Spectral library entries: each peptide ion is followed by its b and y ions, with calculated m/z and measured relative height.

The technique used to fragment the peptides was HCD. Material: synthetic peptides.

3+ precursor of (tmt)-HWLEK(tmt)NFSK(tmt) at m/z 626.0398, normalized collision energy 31
m/z 367.23, Int. 50 b1
m/z 541.34, Int. 50 y5(2+)
m/z 662.41, Int. 50 y7(2+)
m/z 755.45, Int. 100 y8(2+)

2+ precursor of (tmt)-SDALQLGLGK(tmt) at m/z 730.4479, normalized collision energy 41
m/z 317.20, Int. 12 b1
m/z 376.28, Int. 19 y1
m/z 432.23, Int. 100 b2
m/z 433.30, Int. 39 y2
m/z 503.27, Int. 67 b3
m/z 546.38, Int. 14 y3
m/z 603.40, Int. 47 y4
m/z 616.35, Int. 52 b4
m/z 716.49, Int. 19 y5
m/z 744.41, Int. 59 b5
m/z 844.55, Int. 11 y6
m/z 857.49, Int. 16 b6
m/z 914.51, Int. 20 b7
m/z 957.63, Int. 5 y7
m/z 1027.60, Int. 5 b8
m/z 1028.67, Int. 7 y8
m/z 1084.62, Int. 2 b9
m/z 1143.69, Int. 2 y9

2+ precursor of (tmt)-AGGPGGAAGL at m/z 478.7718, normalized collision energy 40
m/z 132.10, Int. 29 y1
m/z 189.12, Int. 30 y2
m/z 260.16, Int. 3 y3
m/z 301.21, Int. 13 b1
m/z 358.23, Int. 6 b2
m/z 415.25, Int. 38 b3
m/z 569.32, Int. 11 b5
m/z 626.35, Int. 100 b6
m/z 697.38, Int. 44 b7
m/z 768.42, Int. 8 b8
m/z 825.44, Int. 7 b9

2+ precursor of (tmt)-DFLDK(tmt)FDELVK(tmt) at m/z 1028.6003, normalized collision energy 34
m/z 345.20, Int. 27 b1
m/z 376.28, Int. 95 y1
m/z 475.34, Int. 26 y2
m/z 492.27, Int. 18 b2
m/z 588.43, Int. 22 y3
m/z 605.35, Int. 12 b3
m/z 612.86, Int. 2 b6(2+)
m/z 668.92, Int. 100 y7(2+)
m/z 670.37, Int. 21 b7(2+)
m/z 717.47, Int. 58 y4
m/z 720.38, Int. 51 b4
m/z 726.43, Int. 9 y8(2+)
m/z 734.89, Int. 12 b8(2+)
m/z 782.97, Int. 6 y9(2+)
m/z 791.43, Int. 17 b9(2+)
m/z 832.50, Int. 12 y5
m/z 840.97, Int. 15 b10(2+)
m/z 856.51, Int. 73 y10(2+)
m/z 979.57, Int. 13 y6
m/z 1077.63, Int. 10 b5
m/z 1224.70, Int. 4 b6
m/z 1336.82, Int. 15 y7
m/z 1339.73, Int. 22 b7
m/z 1451.85, Int. 3 y8
m/z 1468.77, Int. 5 b8
m/z 1581.86, Int. 5 b9
m/z 1680.92, Int. 4 b10

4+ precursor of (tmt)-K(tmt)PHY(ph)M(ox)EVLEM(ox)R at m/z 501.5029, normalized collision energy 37
m/z 175.12, Int. 14 y1
m/z 274.52, Int. 8 b3(3+)
m/z 282.64, Int. 3 y4(2+)
m/z 294.22, Int. 13 b1(2+)
m/z 322.15, Int. 12 y2
m/z 342.74, Int. 6 b2(2+)
m/z 355.53, Int. 44 b4(3+)
m/z 404.54, Int. 30 b5(3+)
m/z 411.27, Int. 100 b3(2+)
m/z 447.55, Int. 38 b6(3+)
m/z 451.20, Int. 20 y3
m/z 480.58, Int. 6 b7(3+)
m/z 532.79, Int. 24 b4(2+)
m/z 564.28, Int. 29 y4
m/z 587.43, Int. 9 b1
m/z 606.31, Int. 10 b5(2+)
m/z 663.35, Int. 5 y5
m/z 670.83, Int. 22 b6(2+)
m/z 720.36, Int. 6 b7(2+)
m/z 776.90, Int. 2 b8(2+)
m/z 792.39, Int. 4 y6

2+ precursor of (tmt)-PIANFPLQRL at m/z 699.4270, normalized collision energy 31
m/z 132.10, Int. 1 y1
m/z 288.20, Int. 11 y2
m/z 327.22, Int. 4 b1
m/z 387.24, Int. 3 y6(2+)
m/z 416.26, Int. 7 y3
m/z 440.31, Int. 60 b2
m/z 511.34, Int. 37 b3
m/z 529.35, Int. 3 y4
m/z 625.39, Int. 58 b4
m/z 626.40, Int. 56 y5
m/z 633.88, Int. 96 b9(2+)
m/z 772.46, Int. 100 b5
m/z 773.47, Int. 46 y6
m/z 869.51, Int. 3 b6
m/z 887.51, Int. 25 y7
m/z 958.55, Int. 42 y8
m/z 982.59, Int. 29 b7
m/z 1071.63, Int. 13 y9
m/z 1110.65, Int. 10 b8

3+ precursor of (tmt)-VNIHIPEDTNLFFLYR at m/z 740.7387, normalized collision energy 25
m/z 175.12, Int. 2 y1
m/z 338.18, Int. 2 y2
m/z 347.22, Int. 100 b4(2+)
m/z 403.76, Int. 46 b5(2+)
m/z 443.28, Int. 1 b2
m/z 451.27, Int. 2 y3
m/z 452.28, Int. 2 b6(2+)
m/z 516.81, Int. 3 b7(2+)
m/z 556.37, Int. 18 b3
m/z 574.32, Int. 6 b8(2+)
m/z 598.33, Int. 4 y4
m/z 624.84, Int. 1 b9(2+)
m/z 681.86, Int. 4 b10(2+)
m/z 693.42, Int. 31 b4
m/z 707.85, Int. 70 y11(2+)
m/z 738.41, Int. 5 b11(2+)
m/z 745.40, Int. 8 y5
m/z 764.40, Int. 9 y12(2+)
m/z 806.51, Int. 38 b5
m/z 811.94, Int. 2 b12(2+)
m/z 858.49, Int. 3 y6
m/z 885.47, Int. 1 b13(2+)
m/z 972.53, Int. 3 y7
m/z 1073.58, Int. 5 y8
m/z 1188.60, Int. 5 y9
m/z 1317.65, Int. 3 y10
m/z 1414.70, Int. 41 y11
m/z 1527.78, Int. 1 y12

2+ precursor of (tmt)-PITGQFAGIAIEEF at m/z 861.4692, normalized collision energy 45
m/z 166.09, Int. 31 y1
m/z 440.31, Int. 32 b2
m/z 541.35, Int. 26 b3
m/z 598.38, Int. 20 b4
m/z 726.43, Int. 100 b5
m/z 873.50, Int. 37 b6
m/z 944.54, Int. 32 b7
m/z 1001.56, Int. 73 b8
m/z 1114.65, Int. 6 b9

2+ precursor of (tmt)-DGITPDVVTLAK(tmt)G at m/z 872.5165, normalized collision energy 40
m/z 345.20, Int. 57 b1
m/z 402.22, Int. 100 b2
m/z 433.30, Int. 48 y2
m/z 504.33, Int. 51 y3
m/z 515.30, Int. 93 b3
m/z 616.35, Int. 73 b4
m/z 713.40, Int. 2 b5
m/z 718.47, Int. 40 y5
m/z 817.53, Int. 19 y6
m/z 828.43, Int. 83 b6
m/z 835.00, Int. 3 b12(2+)
m/z 916.60, Int. 15 y7
m/z 927.50, Int. 32 b7
m/z 1026.57, Int. 15 b8
m/z 1031.63, Int. 5 y8
m/z 1127.61, Int. 9 b9
m/z 1128.68, Int. 26 y9
m/z 1229.73, Int. 9 y10
m/z 1240.70, Int. 5 b10
m/z 1311.74, Int. 2 b11
m/z 1399.84, Int. 3 y12

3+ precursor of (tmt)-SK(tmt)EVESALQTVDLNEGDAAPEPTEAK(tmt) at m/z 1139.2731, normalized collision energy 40
m/z 317.20, Int. 3 b1
m/z 337.73, Int. 1 b2(2+)
m/z 376.28, Int. 41 y1
m/z 387.73, Int. 7 y5(2+)
m/z 402.26, Int. 12 b3(2+)
m/z 447.31, Int. 41 y2
m/z 451.79, Int. 8 b4(2+)
m/z 516.31, Int. 22 b5(2+)
m/z 559.83, Int. 35 b6(2+)
m/z 576.36, Int. 24 y3
m/z 595.35, Int. 74 b7(2+)
m/z 651.89, Int. 47 b8(2+)
m/z 674.46, Int. 5 b2
m/z 677.40, Int. 14 y4
m/z 715.92, Int. 54 b9(2+)
m/z 766.44, Int. 17 b10(2+)
m/z 774.46, Int. 100 y5
m/z 803.50, Int. 20 b3
m/z 815.97, Int. 3 b11(2+)
m/z 873.49, Int. 36 b12(2+)
m/z 902.57, Int. 12 b4
m/z 903.50, Int. 8 y6
m/z 930.03, Int. 2 b13(2+)
m/z 1000.55, Int. 71 y7
m/z 1031.61, Int. 24 b5
m/z 1071.59, Int. 14 y8
m/z 1118.65, Int. 20 b6
m/z 1137.60, Int. 2 b17(2+)
m/z 1142.63, Int. 8 y9
m/z 1189.68, Int. 30 b7
m/z 1257.65, Int. 3 y10
m/z 1302.77, Int. 25 b8
m/z 1314.67, Int. 5 y11
m/z 1430.83, Int. 15 b9
m/z 1531.87, Int. 3 b10
m/z 1557.76, Int. 2 y13
m/z 1745.97, Int. 6 b12

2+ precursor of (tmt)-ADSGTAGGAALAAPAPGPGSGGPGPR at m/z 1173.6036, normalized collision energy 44
m/z 175.12, Int. 8 y1
m/z 272.17, Int. 9 y2
m/z 301.21, Int. 35 b1
m/z 329.19, Int. 2 y3
m/z 416.23, Int. 100 b2
m/z 426.25, Int. 22 y4
m/z 483.27, Int. 15 y5
m/z 503.27, Int. 26 b3
m/z 540.29, Int. 14 y6
m/z 560.29, Int. 33 b4
m/z 627.32, Int. 7 y7
m/z 661.34, Int. 43 b5
m/z 684.34, Int. 5 y8
m/z 732.37, Int. 25 b6
m/z 781.40, Int. 15 y9
m/z 789.39, Int. 27 b7
m/z 838.42, Int. 9 y10
m/z 846.42, Int. 58 b8
m/z 917.45, Int. 69 b9
m/z 935.47, Int. 43 y11
m/z 988.49, Int. 68 b10
m/z 1006.51, Int. 8 y12
m/z 1101.57, Int. 29 b11
m/z 1103.56, Int. 47 y13
m/z 1172.61, Int. 17 b12
m/z 1174.60, Int. 18 y14
m/z 1243.65, Int. 6 b13
m/z 1245.63, Int. 17 y15
m/z 1358.72, Int. 7 y16
m/z 1411.74, Int. 1 b15
m/z 1429.75, Int. 7 y17
m/z 1500.79, Int. 3 y18
m/z 1557.81, Int. 3 y19
m/z 1614.83, Int. 7 y20
m/z 1685.87, Int. 3 y21
m/z 1786.92, Int. 1 y22
m/z 1843.94, Int. 2 y23
m/z 1930.97, Int. 4 y24

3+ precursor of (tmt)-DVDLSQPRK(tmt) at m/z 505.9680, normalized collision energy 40
m/z 315.22, Int. 9 y3(2+)
m/z 345.20, Int. 25 b1
m/z 376.28, Int. 36 y1
m/z 379.25, Int. 3 y4(2+)
m/z 422.76, Int. 4 y5(2+)
m/z 444.27, Int. 13 b2
m/z 479.31, Int. 55 y6(2+)
m/z 536.82, Int. 5 y7(2+)
m/z 559.29, Int. 100 b3
m/z 570.81, Int. 4 b8(2+)
m/z 586.35, Int. 23 y8(2+)
m/z 629.43, Int. 3 y3
m/z 672.38, Int. 32 b4
m/z 757.49, Int. 1 y4
m/z 759.41, Int. 18 b5
m/z 844.52, Int. 4 y5
m/z 887.47, Int. 7 b6
m/z 957.60, Int. 2 y6
m/z 984.52, Int. 1 b7
m/z 1072.63, Int. 3 y7

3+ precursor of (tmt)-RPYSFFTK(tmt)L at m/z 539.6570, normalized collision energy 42
m/z 132.10, Int. 9 y1
m/z 193.64, Int. 10 b1(2+)
m/z 323.70, Int. 6 b3(2+)
m/z 367.21, Int. 21 b4(2+)
m/z 369.24, Int. 81 y4(2+)
m/z 386.27, Int. 38 b1
m/z 440.75, Int. 20 b5(2+)
m/z 489.36, Int. 82 y2
m/z 514.28, Int. 12 b6(2+)
m/z 564.81, Int. 7 b7(2+)
m/z 590.41, Int. 100 y3
m/z 646.39, Int. 5 b3
m/z 733.42, Int. 15 b4
m/z 737.48, Int. 41 y4
m/z 880.49, Int. 14 b5
m/z 884.54, Int. 13 y5
m/z 1027.56, Int. 6 b6
m/z 1128.60, Int. 12 b7